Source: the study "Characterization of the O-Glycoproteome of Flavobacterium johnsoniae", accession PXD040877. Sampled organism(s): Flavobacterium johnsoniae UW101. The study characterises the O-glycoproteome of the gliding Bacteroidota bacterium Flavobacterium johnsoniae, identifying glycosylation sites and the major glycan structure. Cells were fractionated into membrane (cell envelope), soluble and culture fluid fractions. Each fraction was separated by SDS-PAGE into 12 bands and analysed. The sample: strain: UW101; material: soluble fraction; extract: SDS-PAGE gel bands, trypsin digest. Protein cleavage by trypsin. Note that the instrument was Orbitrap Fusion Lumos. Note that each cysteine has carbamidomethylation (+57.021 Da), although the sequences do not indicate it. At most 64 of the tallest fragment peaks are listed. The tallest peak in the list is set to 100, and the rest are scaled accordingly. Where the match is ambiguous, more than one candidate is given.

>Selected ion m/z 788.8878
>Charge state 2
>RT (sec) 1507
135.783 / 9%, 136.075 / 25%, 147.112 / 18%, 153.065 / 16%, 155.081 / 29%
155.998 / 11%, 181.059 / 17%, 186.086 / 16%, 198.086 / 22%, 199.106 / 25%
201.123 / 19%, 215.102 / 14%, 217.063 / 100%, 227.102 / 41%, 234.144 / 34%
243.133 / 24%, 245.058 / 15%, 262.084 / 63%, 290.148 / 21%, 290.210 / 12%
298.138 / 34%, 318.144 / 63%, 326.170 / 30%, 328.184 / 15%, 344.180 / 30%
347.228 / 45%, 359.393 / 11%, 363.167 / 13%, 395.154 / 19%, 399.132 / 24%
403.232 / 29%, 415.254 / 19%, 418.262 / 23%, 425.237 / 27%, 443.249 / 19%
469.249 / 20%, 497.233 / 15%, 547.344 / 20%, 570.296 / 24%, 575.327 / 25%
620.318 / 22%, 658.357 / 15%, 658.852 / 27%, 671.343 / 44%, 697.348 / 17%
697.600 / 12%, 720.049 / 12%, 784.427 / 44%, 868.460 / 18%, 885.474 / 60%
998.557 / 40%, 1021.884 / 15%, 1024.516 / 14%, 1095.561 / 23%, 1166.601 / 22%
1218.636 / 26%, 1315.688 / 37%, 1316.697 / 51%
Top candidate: M(ox)NPGYITLTTHNAK - almost certain, 99%
Chemical formula: C68H109N19O22S
Calculated mass: 1575.7715 Da
Precursor error: -6.6 ppm
Bond coverage: 9 of 13
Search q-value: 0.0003
Protein match: AAA ATPase (Fjoh_0999, A5FL82)
Species: Flavobacterium johnsoniae
Order not fixed by the main ion series: M1-N2, G4-Y5, H11-A13
Fragment ions: 136.075 is immonium Y; 147.112 is y1; 198.086 is b2-CH4SO; 201.123 is y2-NH3; 245.058 is b2-NH3; 262.084 is b2; 318.144 is PGY internal; 399.132 is b4-NH3; 469.249 is y4; 570.296 is y5; 671.343 is y6; 784.427 is y7; 885.474 is y8; 998.557 is y9; 1218.636 is y11; 1315.688 is y12; 1316.697 is y12 isotope